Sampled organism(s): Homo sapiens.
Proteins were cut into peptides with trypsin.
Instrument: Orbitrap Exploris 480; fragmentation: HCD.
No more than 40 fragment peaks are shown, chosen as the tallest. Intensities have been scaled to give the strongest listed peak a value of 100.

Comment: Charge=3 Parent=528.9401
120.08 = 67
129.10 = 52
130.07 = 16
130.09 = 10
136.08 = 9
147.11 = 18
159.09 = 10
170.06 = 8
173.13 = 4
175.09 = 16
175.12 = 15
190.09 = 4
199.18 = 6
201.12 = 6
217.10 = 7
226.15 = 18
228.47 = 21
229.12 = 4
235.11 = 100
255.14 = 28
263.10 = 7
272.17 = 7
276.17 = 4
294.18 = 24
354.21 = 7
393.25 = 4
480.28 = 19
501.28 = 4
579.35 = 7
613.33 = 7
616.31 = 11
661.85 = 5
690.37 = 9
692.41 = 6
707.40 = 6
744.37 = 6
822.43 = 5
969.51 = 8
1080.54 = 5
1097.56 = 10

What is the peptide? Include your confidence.
1) DFPKQFDQVSVFK (secure, 99%)

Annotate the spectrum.
y1 +K (147.11) | y2 +F (294.18) | y3 +V (393.25) | y4 +S (480.28) | y5 +V (579.35) | y6 +Q (707.40) | y6^2+ (354.21) | y7 +D (822.43) | y8 +F (969.51) | y9 +Q (1097.56) | y10^2+ +K (613.33) | y11^2+ +P (661.85) | b2 +DF (263.10) | b5 +PKQ (616.31) | y1-18 (129.10) | y1-17 (130.09) | y2-18 (276.17) | y6-17 (690.37) | y9-17 (1080.54) | a2 (235.11) | internal-PK (226.15) | internal-FPKQ (501.28) | internal-PKQFDQ (744.37) | imm(F) (120.08)